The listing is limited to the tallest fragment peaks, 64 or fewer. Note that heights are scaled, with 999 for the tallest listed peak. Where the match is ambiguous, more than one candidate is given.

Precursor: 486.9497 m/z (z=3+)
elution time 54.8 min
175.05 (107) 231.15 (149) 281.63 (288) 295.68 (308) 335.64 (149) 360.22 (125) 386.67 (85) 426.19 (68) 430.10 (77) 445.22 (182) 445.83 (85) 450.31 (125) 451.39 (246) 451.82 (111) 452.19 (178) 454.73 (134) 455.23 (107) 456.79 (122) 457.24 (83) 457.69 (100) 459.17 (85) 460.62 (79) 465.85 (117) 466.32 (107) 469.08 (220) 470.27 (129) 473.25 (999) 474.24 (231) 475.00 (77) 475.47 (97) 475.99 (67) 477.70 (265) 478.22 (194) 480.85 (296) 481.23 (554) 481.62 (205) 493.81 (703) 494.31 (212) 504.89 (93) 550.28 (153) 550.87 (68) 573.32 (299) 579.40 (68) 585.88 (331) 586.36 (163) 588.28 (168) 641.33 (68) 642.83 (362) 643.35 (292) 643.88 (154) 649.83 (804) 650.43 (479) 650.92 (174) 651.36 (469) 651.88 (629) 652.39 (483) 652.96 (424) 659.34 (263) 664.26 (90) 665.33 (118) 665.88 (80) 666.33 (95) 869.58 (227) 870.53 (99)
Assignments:
- 473.25: y4+
- 493.81: b6++
- 481.23: precursor-H2O+++
- 642.83: b9++
- 585.88: b8++
- 295.68: b2++
- 573.32: b2-NH3+
- 659.34: y6+ or a3+
- 474.24: y4+ 13C
- 869.58: y8+
- 588.28: y5+
- 550.28: b7++
- 231.15: b1++
- 360.22: y3+
- 455.23: y4-H2O+
- 175.05: y1+
- 870.53: y8+ 13C
- 386.67: y7++
- 426.19: y8-H2O++
- 641.33: y6-H2O+
Possible peptides:
  [+304.2071]-REPLADLANR | 0.99
Theoretical neutral mass: 1457.8275 Da | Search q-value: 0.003 | From protein: Trehalose 6-phosphate phosphatase (KY5_3677c, A0A291QB58) | Species: Streptomyces formicae | Neutral mass: 1457.827 Da | Cleavage: one end was not made by the enzyme

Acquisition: Organism(s): Streptomyces formicae. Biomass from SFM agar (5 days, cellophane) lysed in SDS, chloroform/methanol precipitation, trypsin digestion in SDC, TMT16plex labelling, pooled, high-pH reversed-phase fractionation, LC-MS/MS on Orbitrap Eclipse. Sample conditions: material: whole-cell biomass; medium: SFM agar; time: 5 days growth. Digestion: trypsin. Setup: Orbitrap Eclipse, CID. Expect fragment mass errors of up to 0.5 m/z.